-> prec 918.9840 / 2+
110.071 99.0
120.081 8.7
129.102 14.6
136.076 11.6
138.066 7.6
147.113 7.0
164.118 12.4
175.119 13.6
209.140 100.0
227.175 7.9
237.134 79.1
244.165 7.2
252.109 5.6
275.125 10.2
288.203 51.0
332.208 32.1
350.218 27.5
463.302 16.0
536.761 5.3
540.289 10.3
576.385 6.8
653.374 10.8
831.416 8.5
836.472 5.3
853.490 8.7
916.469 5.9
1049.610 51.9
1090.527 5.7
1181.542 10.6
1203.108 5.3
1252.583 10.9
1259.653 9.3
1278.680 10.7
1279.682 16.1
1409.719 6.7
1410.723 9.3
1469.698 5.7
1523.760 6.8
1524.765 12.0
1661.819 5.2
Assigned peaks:
147.11 → y1
836.47 → y8
275.13 → b2
536.76 → b9^2
129.10 → y1-18
110.07 → imm H
120.08 → imm F
Leading candidate: HHLQDLEQALSTAVFK (highly likely)
Formula: C82H129N23O25 | Theoretical neutral mass: 1835.9530 Da | Share of listed intensity explained: 20% | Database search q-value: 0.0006 | Neutral mass: 1835.953 Da | Order not shown by the fragments: L3-Q8, L10-F15
Likely co-fragmented peptide: HVIIIMTDGLHNMGGDPVTVIHDIR/3 at m/z 918.48, with y1 175.12, b2 237.13, y2 288.20, b3 350.22, b4 463.30, y4 540.29, b5 576.39, y5 653.37, y7 853.49, y9 1049.61, y12 1278.68, y13 1409.72, y14 1523.76

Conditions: Protease: trypsin. The data come from Q Exactive HF-X.